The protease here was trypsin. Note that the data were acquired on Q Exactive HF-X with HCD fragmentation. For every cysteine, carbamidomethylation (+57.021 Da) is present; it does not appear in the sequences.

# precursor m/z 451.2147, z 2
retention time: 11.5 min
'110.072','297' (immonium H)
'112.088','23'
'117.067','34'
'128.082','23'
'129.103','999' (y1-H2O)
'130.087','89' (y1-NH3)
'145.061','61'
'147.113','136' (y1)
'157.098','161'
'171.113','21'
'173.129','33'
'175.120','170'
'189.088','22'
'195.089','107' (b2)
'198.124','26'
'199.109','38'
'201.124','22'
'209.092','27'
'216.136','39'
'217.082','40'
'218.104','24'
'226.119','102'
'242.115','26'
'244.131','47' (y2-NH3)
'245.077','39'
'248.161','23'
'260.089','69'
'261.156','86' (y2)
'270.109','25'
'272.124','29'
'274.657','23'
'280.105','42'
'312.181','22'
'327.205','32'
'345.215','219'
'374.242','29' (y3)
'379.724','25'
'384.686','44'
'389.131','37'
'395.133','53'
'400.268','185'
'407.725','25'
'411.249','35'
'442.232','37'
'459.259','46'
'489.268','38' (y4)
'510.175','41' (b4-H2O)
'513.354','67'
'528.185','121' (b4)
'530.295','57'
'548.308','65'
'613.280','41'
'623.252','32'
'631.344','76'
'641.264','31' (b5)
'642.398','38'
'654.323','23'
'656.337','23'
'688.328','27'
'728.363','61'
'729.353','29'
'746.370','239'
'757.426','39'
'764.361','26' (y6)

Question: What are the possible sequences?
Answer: {"HGW(+31.99)DINK": "probable, 90%"}